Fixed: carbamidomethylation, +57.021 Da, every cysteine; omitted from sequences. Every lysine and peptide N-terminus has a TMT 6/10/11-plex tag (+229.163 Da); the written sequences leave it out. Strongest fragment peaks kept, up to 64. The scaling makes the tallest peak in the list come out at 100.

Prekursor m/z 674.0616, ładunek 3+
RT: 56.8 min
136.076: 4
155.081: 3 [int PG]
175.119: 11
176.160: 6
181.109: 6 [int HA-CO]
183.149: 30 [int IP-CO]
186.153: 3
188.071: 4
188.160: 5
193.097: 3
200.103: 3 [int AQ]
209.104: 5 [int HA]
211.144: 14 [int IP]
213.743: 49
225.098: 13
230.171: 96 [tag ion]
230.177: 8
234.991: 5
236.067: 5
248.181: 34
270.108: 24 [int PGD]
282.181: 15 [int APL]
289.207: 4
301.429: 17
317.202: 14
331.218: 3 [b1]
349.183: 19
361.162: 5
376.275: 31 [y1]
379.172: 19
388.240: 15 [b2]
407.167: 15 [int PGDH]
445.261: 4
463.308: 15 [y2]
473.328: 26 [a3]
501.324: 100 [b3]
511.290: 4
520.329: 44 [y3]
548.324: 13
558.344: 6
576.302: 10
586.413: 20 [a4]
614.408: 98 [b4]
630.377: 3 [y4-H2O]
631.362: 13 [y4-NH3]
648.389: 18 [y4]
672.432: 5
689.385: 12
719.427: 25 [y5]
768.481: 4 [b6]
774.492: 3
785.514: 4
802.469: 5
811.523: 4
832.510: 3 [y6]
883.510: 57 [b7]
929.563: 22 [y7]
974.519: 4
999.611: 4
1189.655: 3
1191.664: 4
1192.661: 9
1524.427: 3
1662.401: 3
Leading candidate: TGLIPGDHAPLAQGSK
Probability correct: 99%
Modifications: only the fixed ones
Error: +5.5 ppm
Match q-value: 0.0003
Taxon: Mus musculus
Observed mass: 2019.163 Da
Residues the ladder does not order: P5-G6, H8-A9

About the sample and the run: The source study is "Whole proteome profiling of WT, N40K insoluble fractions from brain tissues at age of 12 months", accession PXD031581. Organism(s): Mus musculus. Sample conditions: run type: fraction series; material: hippocampus; time: 12 months of age; extract: RIPA-insoluble fraction (8 M urea, 2% SDS); tmt mix: wild type and N40K transgenic; fraction: 15. Protein cleavage by trypsin. MS/MS on Q Exactive HF, fragmentation by HCD.